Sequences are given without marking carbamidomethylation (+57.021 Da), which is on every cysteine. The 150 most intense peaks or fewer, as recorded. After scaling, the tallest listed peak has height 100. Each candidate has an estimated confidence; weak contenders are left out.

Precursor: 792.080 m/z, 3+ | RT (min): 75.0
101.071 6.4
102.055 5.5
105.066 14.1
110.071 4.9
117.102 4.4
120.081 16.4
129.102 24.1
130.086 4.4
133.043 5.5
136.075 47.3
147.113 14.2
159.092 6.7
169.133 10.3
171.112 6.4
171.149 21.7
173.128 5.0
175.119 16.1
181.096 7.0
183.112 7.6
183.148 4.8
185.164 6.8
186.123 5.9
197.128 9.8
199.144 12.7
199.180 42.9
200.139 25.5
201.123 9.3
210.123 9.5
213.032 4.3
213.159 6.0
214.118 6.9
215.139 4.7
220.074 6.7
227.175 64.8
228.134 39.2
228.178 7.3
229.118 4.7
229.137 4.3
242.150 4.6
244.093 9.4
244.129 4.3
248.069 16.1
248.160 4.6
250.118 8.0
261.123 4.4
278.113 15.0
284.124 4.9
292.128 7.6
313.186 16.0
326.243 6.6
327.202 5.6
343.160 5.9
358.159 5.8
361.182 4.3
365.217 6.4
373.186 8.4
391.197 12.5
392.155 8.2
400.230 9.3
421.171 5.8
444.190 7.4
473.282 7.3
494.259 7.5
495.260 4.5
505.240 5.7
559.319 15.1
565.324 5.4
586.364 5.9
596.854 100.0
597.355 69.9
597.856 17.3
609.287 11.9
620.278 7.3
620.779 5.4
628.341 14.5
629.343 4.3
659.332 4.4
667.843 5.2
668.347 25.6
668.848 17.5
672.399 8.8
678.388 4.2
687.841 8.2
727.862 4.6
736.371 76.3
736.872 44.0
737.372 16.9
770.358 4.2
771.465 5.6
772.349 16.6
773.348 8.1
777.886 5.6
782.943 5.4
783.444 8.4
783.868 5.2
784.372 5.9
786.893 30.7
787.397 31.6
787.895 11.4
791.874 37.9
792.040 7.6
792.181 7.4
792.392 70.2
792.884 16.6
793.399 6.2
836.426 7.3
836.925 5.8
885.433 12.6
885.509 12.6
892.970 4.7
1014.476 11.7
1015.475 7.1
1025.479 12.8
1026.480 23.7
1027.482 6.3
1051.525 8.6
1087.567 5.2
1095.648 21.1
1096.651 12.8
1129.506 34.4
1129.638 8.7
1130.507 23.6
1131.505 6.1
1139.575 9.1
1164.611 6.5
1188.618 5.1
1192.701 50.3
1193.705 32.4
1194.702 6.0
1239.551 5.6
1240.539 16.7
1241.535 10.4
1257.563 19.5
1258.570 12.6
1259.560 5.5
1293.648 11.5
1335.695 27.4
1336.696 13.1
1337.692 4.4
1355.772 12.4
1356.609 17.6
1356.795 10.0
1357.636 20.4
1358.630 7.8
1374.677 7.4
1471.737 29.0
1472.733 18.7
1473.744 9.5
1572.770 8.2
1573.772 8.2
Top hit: VVNYNLVTPGETDEEKLLNAR
Confidence in the match: 99%
Modified residues: none; Formula: C103H168N28O36; Monoisotopic mass: 2373.2176 Da; Share of listed intensity explained: 25%; Backbone bonds with an ion: 13 of 20; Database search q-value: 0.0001; Protein match: Fimbrin (LOC116306387, A0A6P8J2J9); Measured neutral mass: 2373.218 Da; Residues the ladder does not order: Y4-N5, D13-K16, L18-A20
Identified fragments:
| m/z | ion |
|---|---|
| 736.371 | y13^2 |
| 136.075 | imm. Y |
| 736.872 | y13^2 iso1 |
| 787.397 | y14^2 iso1 |
| 786.893 | y14^2 |
| 1471.737 | y13 |
| 171.149 | a2 |
| 1472.733 | y13 iso1 |
| 737.372 | y13^2 iso2 |
| 175.119 | y1 |
| 313.186 | b3 |
| 199.144 | b2 |
| 391.197 | int(YNL) |
| 787.895 | y14^2 iso2 |
| 1473.744 | y13 iso2 |
| 687.841 | y12^2 |
| 1573.772 | y14 iso1 |
| 392.155 | int(NYN) |
| 1572.770 | y14 |
| 1374.677 | y12 |
| 473.282 | y4 |
| 836.426 | y15^2 |
| 586.364 | y5 |
| 836.925 | y15^2 iso1 |
| 505.240 | int(NYNL) |
| 327.202 | int(NLV) |
| 777.886 | y14-H2O^2 |
| 102.055 | imm. E |
| 1087.567 | y9 |
| 1188.618 | y10 |
| 284.124 | int(PGE) |
| 892.970 | y16^2 |
| 727.862 | y13-NH3^2 |
| 659.332 | y11^2 |

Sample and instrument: Taxon: Actinia fragacea. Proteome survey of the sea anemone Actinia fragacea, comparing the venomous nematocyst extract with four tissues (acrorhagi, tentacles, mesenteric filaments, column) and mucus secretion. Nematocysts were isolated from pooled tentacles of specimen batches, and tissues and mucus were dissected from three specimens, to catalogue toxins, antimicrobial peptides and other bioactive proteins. Experimental condition: material: nematocysts; extract: SDT buffer protein extract, trypsin digest. The protease used was trypsin. MS/MS acquired on Q Exactive HF.